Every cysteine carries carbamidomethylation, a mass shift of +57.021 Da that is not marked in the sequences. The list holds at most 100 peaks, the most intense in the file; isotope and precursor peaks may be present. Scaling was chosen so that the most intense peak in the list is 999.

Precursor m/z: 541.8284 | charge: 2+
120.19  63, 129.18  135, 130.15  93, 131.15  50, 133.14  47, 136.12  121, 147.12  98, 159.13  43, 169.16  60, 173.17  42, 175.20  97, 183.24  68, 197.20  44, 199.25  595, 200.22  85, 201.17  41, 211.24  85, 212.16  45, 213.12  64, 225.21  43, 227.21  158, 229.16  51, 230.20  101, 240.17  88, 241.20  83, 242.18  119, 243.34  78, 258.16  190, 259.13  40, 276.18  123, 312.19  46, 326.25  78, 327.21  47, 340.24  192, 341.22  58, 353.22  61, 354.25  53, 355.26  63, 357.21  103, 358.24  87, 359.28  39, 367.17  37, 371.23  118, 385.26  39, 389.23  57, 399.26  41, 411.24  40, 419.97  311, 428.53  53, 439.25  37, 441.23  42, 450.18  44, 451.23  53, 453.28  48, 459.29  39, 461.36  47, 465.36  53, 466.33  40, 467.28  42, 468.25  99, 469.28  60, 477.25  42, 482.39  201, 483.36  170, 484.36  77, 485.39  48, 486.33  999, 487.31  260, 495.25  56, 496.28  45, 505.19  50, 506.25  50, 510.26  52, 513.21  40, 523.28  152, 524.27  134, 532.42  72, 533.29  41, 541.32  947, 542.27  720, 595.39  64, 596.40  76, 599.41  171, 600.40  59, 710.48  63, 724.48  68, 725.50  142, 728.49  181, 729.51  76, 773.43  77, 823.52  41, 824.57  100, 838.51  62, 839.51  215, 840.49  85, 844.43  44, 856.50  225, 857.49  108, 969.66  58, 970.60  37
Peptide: LLQEIPLEK
Probability correct: 0.99
Other candidates: none close
Molecular formula: C50H87N11O15 | Calculated monoisotopic mass: 1081.6383 Da | Cleavages seen: 8 of 8 | Taxon: Trypanosoma brucei | Neutral mass: 1081.642 Da | Order not fixed by the main ion series: none
Explained peaks: y1-H2O (129.18), y1 (147.12), a2 (199.25), b2 (227.21), y2-H2O (258.16), y2 (276.18), b3 (355.26), y3-H2O (371.23), y3 (389.23), y7-H2O²⁺ (419.97), b4-NH3 (467.28), y4 (486.33), y4 iso1 (487.31), y5 (599.41), y5 iso1 (600.40), y6-H2O (710.48), y6 (728.49), y6 iso1 (729.51), y7-H2O (838.51), y7-NH3 (839.51), y7-NH3 iso1 (840.49), y7 (856.50), y7 iso1 (857.49), y8 (969.66), y8 iso1 (970.60)

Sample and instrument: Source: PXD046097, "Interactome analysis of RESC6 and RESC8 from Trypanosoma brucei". The biological source of the sample is Trypanosoma brucei. Experimental condition: strain: procyclic form 29-13; material: mitochondrial extract; extract: streptavidin pulldown of biotinylated proteins; genotype: RESC6-TurboID, RESC14 RNAi. Proteins were digested with trypsin. MS instrument: Orbitrap Fusion Lumos | fragmentation: HCD. MS2 resolution: low (0.5 m/z tolerance).